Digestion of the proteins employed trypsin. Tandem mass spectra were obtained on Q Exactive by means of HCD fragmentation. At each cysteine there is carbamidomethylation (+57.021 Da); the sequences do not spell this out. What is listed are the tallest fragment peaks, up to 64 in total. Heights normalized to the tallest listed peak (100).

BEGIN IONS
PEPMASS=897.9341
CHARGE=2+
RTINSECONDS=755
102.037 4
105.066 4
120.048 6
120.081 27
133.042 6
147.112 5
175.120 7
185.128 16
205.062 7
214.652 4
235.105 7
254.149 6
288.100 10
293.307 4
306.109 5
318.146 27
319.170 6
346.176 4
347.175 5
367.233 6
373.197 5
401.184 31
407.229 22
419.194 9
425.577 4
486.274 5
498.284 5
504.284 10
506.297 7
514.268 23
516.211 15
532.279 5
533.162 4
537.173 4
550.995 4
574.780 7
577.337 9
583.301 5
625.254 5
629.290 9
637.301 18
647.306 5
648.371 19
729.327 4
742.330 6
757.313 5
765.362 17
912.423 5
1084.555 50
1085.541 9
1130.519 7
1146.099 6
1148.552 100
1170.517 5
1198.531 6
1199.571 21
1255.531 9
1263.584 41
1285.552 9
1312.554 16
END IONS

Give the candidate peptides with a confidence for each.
{"LGM(ox)TIDPSNSDAAVM(ox)IK": "near certain"}

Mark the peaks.
y1 (147.112), internal GM(ox) (205.062), b3-CH4SO (254.149), internal GM(ox)T-H2O (288.100), internal GM(ox)T (306.109), b3 (318.146), b4-H2O (401.184), y3 (407.229), b4 (419.194), a5 (504.284), y4 (506.297), b5-H2O (514.268), b5 (532.279), y11^2+ (574.780), y5 (577.337), b6-CH4SO (583.301), b6-H2O (629.290), b6 (647.306), y6 (648.371), y11-CH4SO (1084.555), y11 (1148.552), y12 (1263.584)

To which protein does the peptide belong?
Guanine nucleotide-binding protein alpha-2 subunit (gpaB, P16051, Dictyostelium discoideum), residues 89 to 105.